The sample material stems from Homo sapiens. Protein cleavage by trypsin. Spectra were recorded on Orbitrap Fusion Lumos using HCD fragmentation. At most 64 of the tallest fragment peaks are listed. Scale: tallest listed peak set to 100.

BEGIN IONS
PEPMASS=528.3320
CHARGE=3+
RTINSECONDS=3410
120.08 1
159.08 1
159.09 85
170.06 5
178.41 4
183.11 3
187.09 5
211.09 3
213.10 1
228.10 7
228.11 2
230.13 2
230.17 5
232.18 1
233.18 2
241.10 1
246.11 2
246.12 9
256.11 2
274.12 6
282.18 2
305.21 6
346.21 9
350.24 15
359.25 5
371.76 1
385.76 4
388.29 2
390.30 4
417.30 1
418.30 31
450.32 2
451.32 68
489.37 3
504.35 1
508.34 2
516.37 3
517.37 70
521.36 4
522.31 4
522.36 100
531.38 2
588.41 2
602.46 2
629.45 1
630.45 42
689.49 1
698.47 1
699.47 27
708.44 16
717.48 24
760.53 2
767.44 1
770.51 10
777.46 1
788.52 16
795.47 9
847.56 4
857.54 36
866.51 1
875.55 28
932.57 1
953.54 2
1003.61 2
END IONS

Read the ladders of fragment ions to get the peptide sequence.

The precursor at m/z 528.3320, charge 3+, has a neutral mass of 1581.974 Da.

y ladder (C-terminus first), start = water + proton (19.018):
y1 451.32: +432.30 = K(+304.21)
y2 522.36: +71.04 = A
y3 708.44: +186.08 = W
y4 795.47: +87.03 = S
y5 866.51: +71.04 = A
y6 953.54: +87.03 = S
MH+ exceeds the last y ion by 629.44, corresponding to residues not identified by this step

b ions in order from the N-terminus, measured from a proton (1.007):
b1 418.30: +417.29 = L/I with the terminal +304.21
b2 517.37: +99.07 = V
b3 630.45: +113.08 = L/I
b4 717.48: +87.03 = S
b5 788.52: +71.04 = A
b6 875.55: +87.03 = S
Mass difference, last b ion to MH+ minus H2O: 689.42 = residues not identified by this step

Matched peptide: [TMTpro]-LVISASWAK[TMTpro]. Calculated mass: 1581.974 Da. The ladders do not distinguish L from I.

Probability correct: 99%
Peak annotations: 451.32 is y1, 522.36 is y2, 708.44 is y3, 795.47 is y4, 866.51 is y5, 953.54 is y6, 418.30 is b1, 517.37 is b2, 630.45 is b3, 717.48 is b4, 788.52 is b5, 875.55 is b6, 504.35 is y2-H2O, 346.21 is y3-NH3 2+, 777.46 is y4-H2O, 699.47 is b4-H2O, 770.51 is b5-H2O, 857.54 is b6-H2O, 390.30 is a1, 489.37 is a2, 602.46 is a3, 689.49 is a4, 760.53 is a5, 847.56 is a6, 159.08 is SA internal, 228.10 is SAS-H2O internal, 246.11 is SAS internal, 246.12 is SW-CO internal, 256.11 is SW-H2O internal, 274.12 is SW internal, 159.09 is immonium W, 305.21 is tag ion